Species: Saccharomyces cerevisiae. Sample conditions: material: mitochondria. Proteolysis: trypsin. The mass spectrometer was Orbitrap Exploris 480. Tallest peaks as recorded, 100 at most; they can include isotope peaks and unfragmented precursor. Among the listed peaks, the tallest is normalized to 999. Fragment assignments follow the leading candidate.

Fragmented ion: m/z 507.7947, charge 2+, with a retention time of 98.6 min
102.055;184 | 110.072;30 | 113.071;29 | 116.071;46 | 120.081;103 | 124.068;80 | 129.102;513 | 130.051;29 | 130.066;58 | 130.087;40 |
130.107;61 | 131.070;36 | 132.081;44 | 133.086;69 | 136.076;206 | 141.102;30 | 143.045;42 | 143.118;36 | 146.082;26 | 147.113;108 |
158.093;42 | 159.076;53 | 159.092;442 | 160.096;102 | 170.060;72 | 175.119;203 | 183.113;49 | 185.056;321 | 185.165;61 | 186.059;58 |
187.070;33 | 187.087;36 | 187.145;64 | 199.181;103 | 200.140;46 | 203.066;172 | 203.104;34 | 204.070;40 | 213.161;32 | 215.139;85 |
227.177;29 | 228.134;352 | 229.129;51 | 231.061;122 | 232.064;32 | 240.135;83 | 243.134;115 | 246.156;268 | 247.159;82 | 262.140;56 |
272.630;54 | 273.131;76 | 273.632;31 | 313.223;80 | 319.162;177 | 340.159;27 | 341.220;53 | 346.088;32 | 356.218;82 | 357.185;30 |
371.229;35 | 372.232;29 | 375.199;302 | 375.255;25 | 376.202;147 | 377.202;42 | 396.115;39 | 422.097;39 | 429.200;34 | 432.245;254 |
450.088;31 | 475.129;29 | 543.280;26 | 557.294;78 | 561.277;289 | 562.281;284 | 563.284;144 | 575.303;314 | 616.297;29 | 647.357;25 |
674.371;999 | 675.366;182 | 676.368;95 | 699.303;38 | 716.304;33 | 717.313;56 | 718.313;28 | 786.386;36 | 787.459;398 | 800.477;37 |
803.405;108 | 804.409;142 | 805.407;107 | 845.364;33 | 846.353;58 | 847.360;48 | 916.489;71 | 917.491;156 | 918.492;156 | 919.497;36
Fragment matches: 147.11 [y1], 262.14 [y2], 319.16 [y3], 432.25 [y4], 575.30 [y5], 674.37 [y6], 787.46 [y7], 228.13 [b3], 341.22 [b4], 129.10 [y1-H2O], 130.09 [y1-NH3], 557.29 [y5-H2O], 200.14 [a3], 313.22 [a4], 356.22 [internal-IVE(+14.02)], 429.20 [internal-E(+14.02)LGD]
Sequences that fit:
- GGLIVE(+14.02)LGDK - probable
Precursor mass error: -0.9 ppm
Explained intensity: 34%
Bonds covered: 7 of 9
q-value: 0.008
Protein: ATP synthase subunit 5, mitochondrial (ATP5, P09457)
Precursor neutral mass: 1013.575 Da
Order not fixed by the main ion series: G1-L3